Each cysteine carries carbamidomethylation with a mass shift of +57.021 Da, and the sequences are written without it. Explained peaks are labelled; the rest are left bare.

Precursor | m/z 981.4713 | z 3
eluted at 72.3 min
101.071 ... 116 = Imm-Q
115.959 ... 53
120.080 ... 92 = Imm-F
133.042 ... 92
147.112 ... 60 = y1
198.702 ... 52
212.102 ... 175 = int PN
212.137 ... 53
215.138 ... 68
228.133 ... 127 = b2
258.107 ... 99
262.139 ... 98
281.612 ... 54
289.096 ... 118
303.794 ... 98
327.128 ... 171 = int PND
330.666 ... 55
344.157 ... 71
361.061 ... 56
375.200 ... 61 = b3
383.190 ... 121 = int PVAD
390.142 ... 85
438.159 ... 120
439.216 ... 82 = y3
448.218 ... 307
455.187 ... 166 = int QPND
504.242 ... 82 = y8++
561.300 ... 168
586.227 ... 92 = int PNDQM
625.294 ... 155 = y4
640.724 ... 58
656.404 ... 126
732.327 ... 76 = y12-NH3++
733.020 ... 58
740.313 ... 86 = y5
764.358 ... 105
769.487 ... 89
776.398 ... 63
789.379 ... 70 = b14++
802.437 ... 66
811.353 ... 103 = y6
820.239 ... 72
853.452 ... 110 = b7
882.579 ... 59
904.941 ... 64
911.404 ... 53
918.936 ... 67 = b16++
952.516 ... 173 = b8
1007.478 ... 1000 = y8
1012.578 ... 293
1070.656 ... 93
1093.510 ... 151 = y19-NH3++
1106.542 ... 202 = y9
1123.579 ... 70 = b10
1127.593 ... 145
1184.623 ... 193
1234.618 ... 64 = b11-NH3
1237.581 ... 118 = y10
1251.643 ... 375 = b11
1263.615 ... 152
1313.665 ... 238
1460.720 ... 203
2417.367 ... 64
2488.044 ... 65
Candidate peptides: {"LNFIDHIVGNQPNDQMVPVADWYEK": "90%"}
Modifications: none; Formula: C133H196N34O40S; Intensity explained: 52%; Bonds covered: 15 of 24; Source protein: 4-hydroxyphenylpyruvate dioxygenase (LOC116288807, A0A6P8H8F0); Location: 853-877; Neutral mass: 2941.392 Da; Order not fixed by the main ion series: L1-N2, I4-I7, G9-N10, P12-D14, P18-V19, Y23-E24

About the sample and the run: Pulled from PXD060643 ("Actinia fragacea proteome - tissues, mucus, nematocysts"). Sample species: Actinia fragacea. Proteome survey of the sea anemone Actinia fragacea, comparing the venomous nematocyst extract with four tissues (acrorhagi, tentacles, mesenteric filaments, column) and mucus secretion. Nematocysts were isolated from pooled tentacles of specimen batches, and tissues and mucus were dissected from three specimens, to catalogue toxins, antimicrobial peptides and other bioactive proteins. Experimental condition: extract: SDT buffer protein extract, trypsin digest. Digestion: trypsin. Spectrometer: Q Exactive HF.